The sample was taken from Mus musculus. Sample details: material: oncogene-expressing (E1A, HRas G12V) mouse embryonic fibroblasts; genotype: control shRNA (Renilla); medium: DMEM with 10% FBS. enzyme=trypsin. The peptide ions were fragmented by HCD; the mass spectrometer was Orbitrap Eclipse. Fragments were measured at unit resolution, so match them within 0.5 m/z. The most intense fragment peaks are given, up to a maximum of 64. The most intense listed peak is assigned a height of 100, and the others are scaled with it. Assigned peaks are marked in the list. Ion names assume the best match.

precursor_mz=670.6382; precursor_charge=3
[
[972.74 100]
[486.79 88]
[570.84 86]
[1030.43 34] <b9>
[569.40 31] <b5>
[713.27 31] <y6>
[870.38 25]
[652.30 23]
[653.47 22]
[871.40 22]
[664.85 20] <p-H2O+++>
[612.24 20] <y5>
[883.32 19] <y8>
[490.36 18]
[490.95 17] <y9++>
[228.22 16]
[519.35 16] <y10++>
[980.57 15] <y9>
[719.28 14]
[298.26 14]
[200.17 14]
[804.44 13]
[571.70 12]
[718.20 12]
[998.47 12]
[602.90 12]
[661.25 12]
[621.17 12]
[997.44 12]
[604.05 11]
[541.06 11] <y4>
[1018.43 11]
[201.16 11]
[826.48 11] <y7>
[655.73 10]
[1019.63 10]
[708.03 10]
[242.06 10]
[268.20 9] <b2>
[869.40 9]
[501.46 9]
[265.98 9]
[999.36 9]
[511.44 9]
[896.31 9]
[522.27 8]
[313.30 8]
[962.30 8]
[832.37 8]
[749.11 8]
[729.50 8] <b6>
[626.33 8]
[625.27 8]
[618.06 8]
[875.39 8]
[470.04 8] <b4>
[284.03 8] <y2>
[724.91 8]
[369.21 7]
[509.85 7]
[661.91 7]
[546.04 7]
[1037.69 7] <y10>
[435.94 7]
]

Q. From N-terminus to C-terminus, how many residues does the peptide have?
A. 18 residues in total.

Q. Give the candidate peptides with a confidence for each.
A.
1. (pyro)-QRSDVC(cam)EDGPGLTAEQHK - near certain

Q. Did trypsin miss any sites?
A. 1, on the C-terminal side of R2.

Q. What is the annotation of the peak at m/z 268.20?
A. That's b2 at m/z 268.20, in other words the first 2 residues (QR), charge 1+.